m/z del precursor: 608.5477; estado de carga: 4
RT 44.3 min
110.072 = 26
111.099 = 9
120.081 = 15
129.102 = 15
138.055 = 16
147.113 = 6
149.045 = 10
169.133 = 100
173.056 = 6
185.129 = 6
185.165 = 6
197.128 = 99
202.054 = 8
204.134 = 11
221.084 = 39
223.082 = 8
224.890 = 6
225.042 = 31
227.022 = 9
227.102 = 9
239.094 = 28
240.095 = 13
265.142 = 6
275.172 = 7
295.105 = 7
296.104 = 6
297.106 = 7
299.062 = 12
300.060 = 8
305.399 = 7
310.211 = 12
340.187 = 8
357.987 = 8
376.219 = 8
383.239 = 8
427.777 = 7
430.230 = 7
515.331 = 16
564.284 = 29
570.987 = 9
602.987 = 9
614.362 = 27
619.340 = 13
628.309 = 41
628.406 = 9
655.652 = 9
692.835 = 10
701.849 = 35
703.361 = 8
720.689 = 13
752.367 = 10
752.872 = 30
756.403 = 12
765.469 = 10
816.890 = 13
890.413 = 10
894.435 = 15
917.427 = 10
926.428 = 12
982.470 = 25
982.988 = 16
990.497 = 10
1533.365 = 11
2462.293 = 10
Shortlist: {"GDVPVIAM(ox)ETFGAHSFHAATTAGK": "99%"}
Modified residues: oxidation on M8; Matched intensity: 33%; Neutral mass: 2430.162 Da
Fragment annotation:
* 110.072 = immonium H
* 120.081 = immonium F
* 129.102 = y1-H2O
* 147.113 = y1
* 173.056 = b2
* 204.134 = y2
* 275.172 = y3
* 310.211 = PVI internal
* 376.219 = y4
* 564.284 = y11^2
* 619.340 = y7
* 628.309 = y13^2
* 692.835 = y14-H2O^2
* 701.849 = y14^2
* 720.689 = y21^3
* 752.367 = y15^2
* 756.403 = y8
* 816.890 = y16^2
* 890.413 = y17^2
* 917.427 = y18-NH3^2
* 982.470 = y19^2
* 990.497 = y10

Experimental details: Organism(s): Homo sapiens. Ions fragmented via HCD.